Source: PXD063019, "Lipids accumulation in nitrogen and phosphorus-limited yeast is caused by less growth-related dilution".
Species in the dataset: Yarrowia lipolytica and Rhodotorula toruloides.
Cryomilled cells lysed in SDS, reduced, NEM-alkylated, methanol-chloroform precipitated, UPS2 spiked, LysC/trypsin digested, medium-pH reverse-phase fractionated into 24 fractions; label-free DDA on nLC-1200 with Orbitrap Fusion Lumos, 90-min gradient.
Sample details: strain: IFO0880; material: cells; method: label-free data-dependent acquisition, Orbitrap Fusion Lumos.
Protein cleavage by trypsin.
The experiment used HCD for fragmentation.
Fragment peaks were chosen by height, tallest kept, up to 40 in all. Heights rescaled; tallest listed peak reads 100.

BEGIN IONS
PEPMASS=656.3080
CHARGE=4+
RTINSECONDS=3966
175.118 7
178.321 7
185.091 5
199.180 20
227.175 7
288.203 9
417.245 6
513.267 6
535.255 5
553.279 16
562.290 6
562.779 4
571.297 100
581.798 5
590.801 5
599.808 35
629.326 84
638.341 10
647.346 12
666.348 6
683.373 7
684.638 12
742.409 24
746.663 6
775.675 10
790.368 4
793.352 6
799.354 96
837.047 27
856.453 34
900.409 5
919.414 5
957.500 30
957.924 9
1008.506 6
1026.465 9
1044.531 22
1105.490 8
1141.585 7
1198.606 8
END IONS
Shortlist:
- IIASWHDWSGNLHWESEEAAQR [0.99]
Modifications: none
Monoisotopic mass: 2621.2047 Da
Precursor mass error: -0.7 ppm
Explained intensity: 31%
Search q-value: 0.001
Measured neutral mass: 2621.203 Da
Residues the ladder does not order: W8-H13, S16-Q21
Matched peaks: 175.118 (y1); 790.368 (y7); 919.414 (y8); 1105.490 (y9); 900.409 (y15 2+); 957.924 (y16 2+); 684.638 (y17 3+); 746.663 (y18 3+); 775.675 (y19 3+); 799.354 (y20 3+); 837.047 (y21 3+); 227.175 (b2); 199.180 (a2)